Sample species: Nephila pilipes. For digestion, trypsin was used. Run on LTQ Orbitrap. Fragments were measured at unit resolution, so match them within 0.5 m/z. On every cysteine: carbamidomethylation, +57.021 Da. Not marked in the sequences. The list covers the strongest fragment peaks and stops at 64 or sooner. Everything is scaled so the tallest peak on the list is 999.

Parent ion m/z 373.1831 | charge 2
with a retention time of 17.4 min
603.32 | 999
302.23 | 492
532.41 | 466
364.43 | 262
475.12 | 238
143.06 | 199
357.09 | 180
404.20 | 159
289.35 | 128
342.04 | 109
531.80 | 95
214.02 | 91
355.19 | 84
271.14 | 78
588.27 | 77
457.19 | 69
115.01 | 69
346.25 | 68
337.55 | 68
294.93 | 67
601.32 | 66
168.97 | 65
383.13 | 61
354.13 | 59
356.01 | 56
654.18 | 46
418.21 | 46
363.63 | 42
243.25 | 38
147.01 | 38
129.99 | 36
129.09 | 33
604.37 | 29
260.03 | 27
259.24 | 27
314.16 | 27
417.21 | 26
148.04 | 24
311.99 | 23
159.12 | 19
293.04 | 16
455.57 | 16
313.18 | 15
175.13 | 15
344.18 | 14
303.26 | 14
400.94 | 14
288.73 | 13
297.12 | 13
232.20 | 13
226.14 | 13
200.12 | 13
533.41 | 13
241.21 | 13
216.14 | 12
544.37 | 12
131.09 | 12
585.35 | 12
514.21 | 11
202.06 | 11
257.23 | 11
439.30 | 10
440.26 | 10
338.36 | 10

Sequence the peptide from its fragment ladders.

Charge 2+ and m/z 373.1831 put the neutral mass of the precursor at 744.352 Da.

Here is the y series, read from the C-terminus and starting from water plus a proton (19.018):
y(n) 289.35: +270.33 = a gap that may be N + R (this step gives no order)
y(n) 404.20: +114.85 = D
y(n) 475.12: +70.92 = A
y(n) 532.41: +57.29 = G
y(n) 603.32: +70.91 = A
From: last y ion; to: whole peptide (MH+); difference: 142.04 = a gap consistent with A + A

Start at 1.007 (a proton) and follow the b series from the N-terminus:
b2 143.06: +142.05 = a gap consistent with A + A
b3 214.02: +70.96 = A
b(n) 342.04: +128.02 = a gap that may be K/Q, or A + G (this step gives no order)

These steps get as far as [142.05 Da]AGAD[270.33 Da], leaving the gaps open.

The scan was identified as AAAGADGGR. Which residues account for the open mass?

The gap of 142.05 is AA, calculated 142.074.
The gap of 270.33 is GGR, calculated 270.144.
Whole peptide: calculated 744.351 Da, measured 744.352.

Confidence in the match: 0.99
What each peak is: 603.32 y7 | 302.23 y7^2 | 532.41 y6 | 364.43 parent-H2O^2 | 475.12 y5 | 143.06 b2 | 404.20 y4 | 289.35 y3 | 342.04 b5 | 214.02 b3 | 115.01 a2 | 604.37 y7 isotope | 314.16 a5 | 533.41 y6 isotope